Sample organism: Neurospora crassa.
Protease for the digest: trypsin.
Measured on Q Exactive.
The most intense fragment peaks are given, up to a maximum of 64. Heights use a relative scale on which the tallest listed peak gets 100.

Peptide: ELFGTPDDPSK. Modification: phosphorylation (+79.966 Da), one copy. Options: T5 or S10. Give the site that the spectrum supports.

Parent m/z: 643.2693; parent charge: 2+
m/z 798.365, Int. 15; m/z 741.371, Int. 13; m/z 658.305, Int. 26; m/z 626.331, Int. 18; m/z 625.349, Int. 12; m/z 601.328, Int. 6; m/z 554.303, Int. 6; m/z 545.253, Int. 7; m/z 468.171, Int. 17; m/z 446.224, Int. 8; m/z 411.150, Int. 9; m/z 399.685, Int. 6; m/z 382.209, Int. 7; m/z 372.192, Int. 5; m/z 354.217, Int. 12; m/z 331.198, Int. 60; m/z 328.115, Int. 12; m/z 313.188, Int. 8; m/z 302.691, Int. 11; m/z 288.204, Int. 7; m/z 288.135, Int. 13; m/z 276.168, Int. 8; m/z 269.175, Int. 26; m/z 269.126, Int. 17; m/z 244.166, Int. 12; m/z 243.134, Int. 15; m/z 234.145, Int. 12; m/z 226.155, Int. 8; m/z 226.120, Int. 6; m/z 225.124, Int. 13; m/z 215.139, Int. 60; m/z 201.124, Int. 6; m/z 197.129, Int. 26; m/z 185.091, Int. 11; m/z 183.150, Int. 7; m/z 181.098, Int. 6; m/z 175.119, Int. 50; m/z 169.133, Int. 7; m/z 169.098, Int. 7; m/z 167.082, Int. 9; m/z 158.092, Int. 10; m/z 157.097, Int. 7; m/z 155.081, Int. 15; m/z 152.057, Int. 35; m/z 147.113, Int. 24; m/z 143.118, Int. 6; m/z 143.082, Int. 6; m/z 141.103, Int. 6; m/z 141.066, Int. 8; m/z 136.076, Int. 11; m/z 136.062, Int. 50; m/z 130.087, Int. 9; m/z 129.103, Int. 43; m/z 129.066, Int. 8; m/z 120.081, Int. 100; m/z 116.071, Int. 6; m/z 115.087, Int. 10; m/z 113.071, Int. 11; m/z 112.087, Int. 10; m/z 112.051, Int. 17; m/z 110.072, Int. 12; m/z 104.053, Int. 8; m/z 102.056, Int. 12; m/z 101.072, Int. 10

When tested against y2 at 234.145, y3 at 331.198 and y6 at 658.305, the placement at T5 holds and the placement at S10 does not. Modification site T5, peptide ELFGT(ph)PDDPSK.

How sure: 0.99
Ion assignments:
102.056,a1
120.081,imm F
129.103,y1-H2O
130.087,y1-NH3
147.113,y1
215.139,a2
225.124,b2-H2O
234.145,y2
243.134,b2
313.188,y3-H2O
328.115,internal PDD
331.198,y3
372.192,b3-H2O
399.685,y8-H3PO4²⁺
446.224,y4
658.305,y6
798.365,y8-H3PO4